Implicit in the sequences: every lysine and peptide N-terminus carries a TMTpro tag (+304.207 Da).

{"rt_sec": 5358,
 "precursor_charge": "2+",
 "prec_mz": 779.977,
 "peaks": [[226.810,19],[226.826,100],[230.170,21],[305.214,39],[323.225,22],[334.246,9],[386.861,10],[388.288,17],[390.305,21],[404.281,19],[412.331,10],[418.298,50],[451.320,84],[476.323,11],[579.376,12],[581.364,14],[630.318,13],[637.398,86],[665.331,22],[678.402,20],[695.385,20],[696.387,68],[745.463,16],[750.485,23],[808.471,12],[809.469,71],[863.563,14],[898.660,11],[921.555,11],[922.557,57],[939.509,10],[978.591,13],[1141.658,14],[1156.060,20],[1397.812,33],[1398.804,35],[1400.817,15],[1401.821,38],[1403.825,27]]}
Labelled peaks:
tag ion 305.214
a1 390.305
b1 418.298
y1 451.320
b2 581.364
y2 637.398
b3 696.387
y3 750.485
b4 809.469
y4 863.563
b5 922.557
y5 978.591
y6 1141.658
Suggested sequence: LYDLIWK, probability 0.99
Mods: only the fixed ones; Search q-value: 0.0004; Protein match: DNA topoisomerase 1 (topA, Q6MP96); Protein positions: 402-408; Protein's organism: Bdellovibrio bacteriovorus; Observed mass: 1557.939 Da; Order not shown by the fragments: none

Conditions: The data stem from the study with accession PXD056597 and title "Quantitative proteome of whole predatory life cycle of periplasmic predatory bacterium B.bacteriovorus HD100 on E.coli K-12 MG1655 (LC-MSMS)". Organism: Bdellovibrio bacteriovorus HD100. Experimental condition: strain: HD100 and K-12 MG1655; material: cell pellet; genotype: wild type; medium: Ca/HEPES buffer. Proteolysis was carried out with trypsin. Run on Orbitrap Fusion Lumos.